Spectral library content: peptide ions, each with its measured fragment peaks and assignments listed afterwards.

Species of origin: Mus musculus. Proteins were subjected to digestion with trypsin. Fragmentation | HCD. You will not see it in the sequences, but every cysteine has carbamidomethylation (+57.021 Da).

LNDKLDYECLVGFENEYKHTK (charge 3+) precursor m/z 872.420
(1252.59 100.0) [y10] (129.10 40.8) [y1-H2O] (133.04 39.3) [immonium C(cam)] (1151.50 37.7) [b9]
(120.08 33.5) [immonium F] (1351.66 33.2) [y11] (991.47 28.6) [b8] (385.22 28.4) [y3]
(919.46 26.2) [y7] (1048.50 26.0) [y8] (626.80 25.3) [y10(2+)] (136.08 23.3) [immonium Y]
(1195.57 22.6) [y9] (1264.59 21.4) [b10] (576.25 20.7) [b9(2+)] (248.16 19.0) [y2]
(676.38 18.1) [y5] (1060.49 16.1) (1234.58 15.8) [y10-H2O] (228.13 15.7) [b2]
(584.34 15.3) [b5] (862.43 15.2) [b7] (987.43 14.8) (699.37 14.7) [b6]
(530.75 13.8) (102.05 13.7) [immonium E] (513.31 13.2) [y4] (147.11 12.8) [y1]
(1073.00 12.3) [y17(2+)] (367.21 12.1) [y3-H2O] (343.16 12.0) [b3] (244.13 11.5) [internal-DK]
(177.10 10.9) (110.07 10.5) [immonium H] (226.12 9.7) (496.24 9.3) [b8(2+)]
(676.33 8.9) [y11(2+)] (1106.49 8.9) (471.26 8.9) [b4] (504.75 8.8)
(598.29 8.8) [y9(2+)] (805.42 8.8) [y6] (246.13 8.8) [internal-CL-CO] (566.33 8.7) [b5-H2O]
(1030.49 8.7) [y8-H2O] (1016.46 8.7) [y16(2+)] (239.11 8.2) [internal-HT] (183.11 8.1)
(681.25 7.9) (562.26 7.8) (1464.75 7.6) [y12] (1137.55 7.4)
(618.80 7.4) (1285.74 6.5) (274.12 6.5) [internal-CL] (958.94 6.3) [y15(2+)]
(1420.67 6.2) [b12] (1038.41 5.9) (185.16 5.9) (878.39 5.9)
(924.38 5.8) (130.09 5.8) [y1-NH3] (231.12 5.7) (1363.65 5.6) [b11]
Confidence in the match: firm

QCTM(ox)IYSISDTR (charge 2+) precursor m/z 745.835
(276.17 100.0) [y2] (841.41 84.4) [y7] (678.34 52.1) [y6] (954.49 35.1) [y8]
(1138.58 26.6) [y10-CH4SO] (705.33 26.6) (737.33 26.4) [precursor-H2O(2+)+i] (736.83 23.6) [precursor-H2O(2+)]
(704.83 22.8) (520.15 21.7) [b4-NH3] (478.23 18.8) [y4] (502.14 18.5)
(373.12 18.2) [b3-NH3] (355.11 15.0) (146.09 15.0) (1037.53 14.1) [y9-CH4SO]
(289.10 13.9) [b2] (591.31 12.4) [y5] (129.07 11.0) (1202.57 9.9) [y10]
(271.09 9.6) [b2-H2O] (249.09 9.4) [internal-TM(ox)] (175.12 8.8) [y1] (272.07 8.6) [b2-NH3]
(243.09 8.5) (101.07 8.2) [a1] (1133.49 6.9) (1101.53 6.8) [y9]
(519.17 6.0) [b4-H2O] (605.24 5.7) (282.11 5.6) (541.24 5.3)
(1197.49 4.9) [b10-H2O] (633.24 4.9) [b5-NH3] (261.10 4.9) [a2] (233.13 4.6)
(390.14 4.5) [b3] (410.15 4.2) (391.19 4.2) [y3] (704.31 4.1)
(264.10 4.0) (128.08 4.0) (244.08 3.9) (259.14 3.9) [y2-NH3]
(372.13 3.8) [b3-H2O] (329.09 3.7) (823.40 3.5) [y7-H2O] (428.16 3.3)
(231.08 3.3) [internal-TM(ox)-H2O] (181.06 3.3) (476.13 3.2) (362.17 3.1) [internal-TM(ox)I]
(537.18 3.0) [b4] (409.12 3.0) [internal-CTM(ox)] (696.32 3.0) (411.13 3.0)
(429.14 2.8) (964.47 2.6) (461.20 2.6) [y4-NH3] (154.10 2.6)
(695.83 2.5) (728.32 2.5) (632.25 2.4) [b5-H2O] (732.30 2.4)
Confidence in the match: firm

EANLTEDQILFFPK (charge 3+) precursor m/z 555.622
(244.17 100.0) [y2] (651.39 38.6) [y5] (120.08 28.8) [immonium F] (147.11 25.5) [y1]
(391.23 24.7) [y3] (297.12 23.8) [b3-H2O] (102.05 21.3) [a1] (538.30 21.1) [y4]
(796.38 20.1) (129.10 19.9) [y1-H2O] (523.78 19.4) (201.12 16.9)
(315.13 16.0) [b3] (511.25 13.9) [b5-H2O] (226.15 13.0) [y2-H2O] (173.13 13.0)
(101.07 12.2) [immonium Q] (764.47 11.2) [y6] (244.09 10.1) [internal-DQ] (183.08 9.1) [b2-H2O]
(261.16 8.9) [internal-LF] (493.24 8.5) (227.18 7.5) [internal-IL] (200.14 7.3) [internal-NL-CO]
(133.06 7.3) (130.09 7.2) [y1-NH3] (709.35 7.1) (996.50 6.8)
(690.31 6.6) (382.21 6.5) (155.08 6.3) (129.07 6.0)
(428.21 5.8) [b4] (910.47 5.7) (231.10 5.6) [internal-TE] (173.09 5.6) [a2]
(197.13 5.5) (529.26 5.3) [b5] (909.47 5.2) (623.28 5.2)
(227.07 5.1) [internal-ED-H2O] (790.36 5.0) (640.29 5.0) [b6-H2O] (476.21 5.0)
(233.17 5.0) [internal-LF-CO] (312.18 4.9) (245.08 4.8) [internal-ED] (346.12 4.7) [internal-TED]
(875.50 4.5) [y7-NH3] (426.24 4.3) (891.39 4.2) (228.13 4.2) [internal-NL]
(186.09 4.1) [internal-AN] (110.07 4.1) (296.20 4.1) (233.13 4.0)
(851.46 4.0) (1007.56 4.0) [y8] (311.14 4.0) (168.10 3.9)
(411.21 3.9) (228.00 3.9) (884.37 3.9) [b8-NH3] (199.18 3.8) [internal-IL-CO]
Confidence in the match: firm

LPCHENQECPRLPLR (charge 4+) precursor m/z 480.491
(774.89 100.0) [y12(2+)] (602.62 93.8) [y14(3+)] (706.36 72.9) [y11(2+)] (110.07 70.8) [immonium H]
(570.27 59.0) [y13(3+)] (516.93 51.5) [y12(3+)] (641.84 49.6) [y10(2+)] (175.12 39.0) [y1]
(854.91 38.8) [y13(2+)] (564.60 28.3) (230.10 27.9) [internal-PC-CO] (258.09 25.9) [internal-PC]
(520.79 25.5) [y8(2+)] (129.10 23.4) (120.08 23.1) (447.96 23.0)
(456.27 22.4) [y7(2+)] (452.22 20.3) [y14(4+)] (452.47 19.7) [y14(4+)+i] (584.82 19.7) [y9(2+)]
(543.26 18.8) (115.09 18.4) (596.95 18.4) (448.21 17.5)
(298.10 15.7) [internal-CH] (766.38 15.5) [y12-NH3(2+)] (734.47 14.9) [y6-NH3] (564.27 14.6)
(133.04 14.0) [immonium C(cam)] (376.25 13.0) [y6(2+)] (102.06 12.6) [immonium E] (385.26 11.8) [y3]
(697.85 11.4) [y11-NH3(2+)] (697.36 10.7) [y11-H2O(2+)] (395.15 10.0) [internal-PCH] (558.93 9.8)
(147.11 9.1) (281.07 9.0) (136.08 8.2) (596.29 7.8)
(576.30 7.7) [y9-NH3(2+)] (101.07 7.4) [immonium Q] (680.39 6.8) (183.15 6.7) [a2]
(590.33 6.7) (130.09 6.5) (846.39 6.5) [y13-NH3(2+)] (112.09 6.5) [immonium R-NH3]
(486.30 6.4) (511.25 6.3) (581.32 6.3) (117.10 6.2)
(267.11 6.1) [internal-HE] (397.86 6.0) (253.08 5.7) (524.19 5.6) [internal-PCHE]
(443.96 5.6) (647.32 5.1) (498.34 5.1) [y4] (558.59 5.0)
(373.22 5.0) (633.33 5.0) [y10-NH3(2+)] (453.91 5.0) (443.71 4.9)
Confidence in the match: firm

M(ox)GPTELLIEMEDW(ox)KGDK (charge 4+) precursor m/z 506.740
(645.29 100.0) [b6] (129.10 95.9) [y1-H2O] (568.24 91.8) [y9-H2O(2+)] (631.32 81.4) [y5-H2O]
(1024.44 78.7) [y8] (243.13 76.0) [internal-EL] (215.14 75.0) [internal-EL-CO] (102.05 71.6) [immonium E]
(147.11 71.1) [y1] (316.16 68.6) [y5-H2O(2+)] (893.40 67.2) [y7] (532.21 64.2) [b5]
(199.18 63.3) [internal-LL-CO] (120.08 60.1) (764.36 59.6) [y6] (233.09 59.1) [internal-EM-CO]
(1153.48 55.0) [y9] (104.05 52.6) [immonium M] (319.16 52.3) [y3] (581.29 50.5) [b6-CH4SO]
(167.08 44.7) (627.28 44.4) [b6-H2O] (512.72 41.0) [y8(2+)] (649.33 38.6) [y5]
(447.25 37.3) [y4] (130.09 36.8) [y1-NH3] (514.20 36.4) [b5-H2O] (758.37 35.7) [b7]
(261.09 35.1) [internal-EM] (577.24 34.3) [y9(2+)] (185.09 34.3) (385.15 32.1) [b4-H2O]
(175.09 29.7) (694.37 28.6) [b7-CH4SO] (633.78 26.8) [y10(2+)] (227.17 26.3) [internal-LL]
(313.16 25.9) (438.20 25.7) [y7-H2O(2+)] (243.08 22.9) [internal-EM-H2O] (485.21 22.5)
(215.08 21.7) (376.12 21.2) [internal-MED] (875.39 20.7) [y7-H2O] (229.12 18.8)
(301.06 17.9) (238.12 16.6) [b3-CH4SO] (563.28 16.4) (328.15 15.9) [internal-PTE]
(420.99 15.5) (468.21 15.2) [b5-CH4SO] (245.08 15.0) [internal-ED] (740.36 14.9) [b7-H2O]
(617.29 14.8) [a6] (503.22 14.6) [internal-DW(ox)KG] (447.20 13.9) [y7(2+)] (496.18 13.9)
(167.06 13.8) (1135.47 13.7) [y9-H2O] (307.16 13.0) (598.78 13.0)
(348.11 12.1) (752.36 12.0) (171.11 12.0) (262.14 11.2) [y2]
Confidence in the match: firm